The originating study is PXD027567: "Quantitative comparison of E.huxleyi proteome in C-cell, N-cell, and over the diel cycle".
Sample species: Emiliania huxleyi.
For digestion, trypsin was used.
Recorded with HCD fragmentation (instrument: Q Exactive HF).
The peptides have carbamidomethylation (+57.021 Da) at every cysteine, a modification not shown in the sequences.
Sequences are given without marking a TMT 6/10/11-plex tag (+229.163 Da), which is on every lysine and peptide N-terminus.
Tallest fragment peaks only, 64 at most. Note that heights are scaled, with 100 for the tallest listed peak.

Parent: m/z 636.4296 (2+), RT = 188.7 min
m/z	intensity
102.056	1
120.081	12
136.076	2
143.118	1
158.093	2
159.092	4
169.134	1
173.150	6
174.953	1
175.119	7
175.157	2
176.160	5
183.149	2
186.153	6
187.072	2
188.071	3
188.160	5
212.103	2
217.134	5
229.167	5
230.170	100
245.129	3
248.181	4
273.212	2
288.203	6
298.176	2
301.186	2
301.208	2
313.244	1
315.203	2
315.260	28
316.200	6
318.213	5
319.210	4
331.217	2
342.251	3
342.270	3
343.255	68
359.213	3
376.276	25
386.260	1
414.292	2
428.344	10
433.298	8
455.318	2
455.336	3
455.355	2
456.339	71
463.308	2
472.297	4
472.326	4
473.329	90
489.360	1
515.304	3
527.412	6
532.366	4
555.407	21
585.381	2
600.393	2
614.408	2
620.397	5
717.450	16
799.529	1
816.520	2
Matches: {"LLVPFPK": "high, 99%"}
Mods: only the fixed ones
Monoisotopic mass: 1270.8419 Da
Precursor mass error: +2.2 ppm
Bond coverage: 6 of 6
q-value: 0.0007
Observed mass: 1270.845 Da
Order taken from the database: none
Marked peaks: 376.276 = y(1) | 473.329 = y(2) | 620.397 = y(3) | 717.450 = y(4) | 816.520 = y(5) | 343.255 = b(1) | 456.339 = b(2) | 555.407 = b(3) | 799.529 = b(5) | 455.318 = y(2)-H2O | 315.260 = a(1) | 428.344 = a(2) | 527.412 = a(3) | 217.134 = PF-CO internal | 245.129 = PF internal | 120.081 = imm. F | 230.170 = cleaved tag